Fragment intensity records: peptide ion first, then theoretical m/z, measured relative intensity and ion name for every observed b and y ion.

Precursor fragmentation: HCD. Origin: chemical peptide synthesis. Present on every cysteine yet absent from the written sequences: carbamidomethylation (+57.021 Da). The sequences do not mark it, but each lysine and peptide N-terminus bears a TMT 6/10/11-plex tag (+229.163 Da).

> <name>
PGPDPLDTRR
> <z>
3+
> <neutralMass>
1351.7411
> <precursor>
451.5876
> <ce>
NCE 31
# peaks
175.12	9% "y1";
216.64	24% "y3^2";
274.15	3% "y4^2";
330.69	1% "y5^2";
379.22	100% "y6^2";
384.24	5% "b2";
432.27	3% "y3";
547.29	3% "y4";
589.82	2% "b9^2";
596.32	62% "b4";
660.38	1% "y5";
757.43	2% "y6";
921.49	6% "b7"
$$$$

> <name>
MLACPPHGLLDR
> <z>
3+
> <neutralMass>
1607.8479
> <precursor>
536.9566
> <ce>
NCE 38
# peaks
175.12	44% "y1";
355.70	22% "y6^2";
361.21	21% "b1";
403.23	6% "y3";
404.23	10% "y7^2";
452.75	24% "y8^2";
474.29	50% "b2";
516.31	8% "y4";
545.33	100% "b3";
547.28	11% "b8^2";
573.34	66% "y5";
705.36	82% "b4";
710.39	40% "y6";
807.45	52% "y7";
904.50	20% "y8";
1064.53	3% "y9";
1135.57	3% "y10";
1248.65	2% "y11"
$$$$

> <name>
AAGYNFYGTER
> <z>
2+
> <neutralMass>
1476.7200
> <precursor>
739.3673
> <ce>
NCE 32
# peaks
175.12	100% "y1";
301.21	64% "b1";
304.16	6% "y2";
372.24	35% "b2";
405.21	4% "y3";
429.27	23% "b3";
462.23	12% "y4";
525.24	1% "y8^2";
592.33	26% "b4";
625.29	13% "y5";
706.37	74% "b5";
772.36	14% "y6";
853.44	64% "b6";
886.41	14% "y7";
1016.50	27% "b7";
1049.47	8% "y8";
1073.53	17% "b8";
1106.49	33% "y9";
1174.57	11% "b9";
1177.53	51% "y10";
1303.62	27% "b10"
$$$$

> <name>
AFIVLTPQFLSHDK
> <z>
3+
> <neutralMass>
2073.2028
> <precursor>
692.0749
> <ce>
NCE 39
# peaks
301.21	20% "b1";
314.68	46% "y3^2";
358.20	30% "y4^2";
376.28	89% "y1";
414.74	7% "y5^2";
448.28	40% "b2";
488.28	12% "y6^2";
491.30	69% "y2";
552.31	2% "y7^2";
561.36	76% "b3";
600.83	20% "y8^2";
628.36	41% "y3";
651.36	2% "y9^2";
660.43	100% "b4";
715.39	64% "y4";
773.51	56% "b5";
828.48	23% "y5";
849.97	1% "b13^2";
874.56	53% "b6";
975.55	10% "y6";
1099.67	4% "b8";
1103.60	2% "y7";
1200.66	9% "y8"
$$$$

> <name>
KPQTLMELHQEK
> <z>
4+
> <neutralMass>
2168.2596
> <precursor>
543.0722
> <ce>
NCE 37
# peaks
294.22	17% "b1^2";
317.19	1% "y3^2";
376.28	43% "y1";
385.72	21% "y4^2";
406.77	3% "b3^2";
442.26	6% "y5^2";
457.30	11% "b4^2";
505.32	36% "y2";
512.97	4% "b9^3";
513.84	25% "b5^2";
555.66	4% "b10^3";
579.36	33% "b6^2";
587.43	11% "b1";
633.38	45% "y3";
643.88	100% "b7^2";
700.42	32% "b8^2";
768.95	2% "b9^2";
770.44	11% "y4";
791.93	5% "y11^2";
883.52	4% "y5";
1012.56	2% "y6";
1286.75	3% "b7"
$$$$

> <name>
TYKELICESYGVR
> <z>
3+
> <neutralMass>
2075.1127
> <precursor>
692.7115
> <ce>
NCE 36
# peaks
175.12	90% "y1";
274.19	4% "y2";
331.22	31% "b1";
426.27	15% "b3^2";
490.79	84% "b4^2";
494.28	18% "b2";
547.34	100% "b5^2";
581.30	47% "y5";
603.88	68% "b6^2";
683.89	49% "b7^2";
710.35	19% "y6";
748.42	60% "b8^2";
791.93	71% "b9^2";
870.38	62% "y7";
873.46	51% "b10^2";
901.97	63% "b11^2";
951.51	47% "b12^2";
983.46	46% "y8";
1093.67	8% "b5";
1096.55	34% "y9";
1206.75	5% "b6";
1225.59	26% "y10"
$$$$

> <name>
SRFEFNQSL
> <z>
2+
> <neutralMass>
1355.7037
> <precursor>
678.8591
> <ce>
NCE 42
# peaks
132.10	58% "y1";
219.13	41% "y2";
317.20	17% "b1";
347.19	2% "y3";
375.21	100% "b4^2";
448.75	21% "b5^2";
473.30	19% "b2";
505.77	84% "b6^2";
569.80	30% "b7^2";
613.31	7% "b8^2";
620.37	6% "b3";
749.41	21% "b4";
896.48	11% "b5";
1010.53	31% "b6";
1040.52	2% "y8";
1138.58	2% "b7"
$$$$

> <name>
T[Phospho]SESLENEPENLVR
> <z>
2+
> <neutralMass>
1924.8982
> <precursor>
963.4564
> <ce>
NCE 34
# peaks
175.12	61% "y1";
274.19	11% "y2";
387.27	7% "y3";
411.18	23% "b1";
498.22	6% "b2";
501.31	41% "y4";
627.26	12% "b3";
727.41	100% "y6";
856.45	15% "y7";
956.42	6% "b6";
970.50	30% "y8";
1070.46	5% "b7";
1099.54	21% "y9";
1199.50	15% "b8";
1212.62	15% "y10";
1299.65	28% "y11";
1428.70	9% "y12";
1515.73	37% "y13";
1652.73	23% "b12"
$$$$

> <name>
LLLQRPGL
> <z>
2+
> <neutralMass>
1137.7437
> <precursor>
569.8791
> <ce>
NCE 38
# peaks
286.18	85% "y3";
343.25	70% "b1";
427.29	100% "b5^2";
442.28	10% "y4";
456.34	70% "b2";
569.42	65% "b3";
683.42	35% "y6";
697.48	30% "b4";
796.50	60% "y7"
$$$$

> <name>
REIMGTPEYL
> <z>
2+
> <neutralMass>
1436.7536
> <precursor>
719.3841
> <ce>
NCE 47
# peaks
132.10	41% "y1";
295.17	61% "y2";
386.27	100% "b1";
408.73	57% "b5^2";
459.26	27% "b6^2";
507.78	10% "b7^2";
515.31	65% "b2";
572.31	15% "b8^2";
628.40	29% "b3";
759.44	20% "b4";
816.46	51% "b5";
917.51	20% "b6";
1143.60	8% "b8"
$$$$

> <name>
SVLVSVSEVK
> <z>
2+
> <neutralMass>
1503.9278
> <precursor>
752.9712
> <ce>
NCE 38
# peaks
317.20	76% "b1";
376.28	79% "y1";
416.27	89% "b2";
475.34	42% "y2";
529.35	100% "b3";
604.39	13% "y3";
628.42	49% "b4";
691.42	38% "y4";
715.46	30% "b5";
790.49	13% "y5";
814.52	10% "b6";
877.52	38% "y6";
901.56	7% "b7";
976.59	19% "y7";
1030.60	9% "b8";
1089.67	13% "y8";
1129.67	6% "b9";
1188.74	5% "y9"
$$$$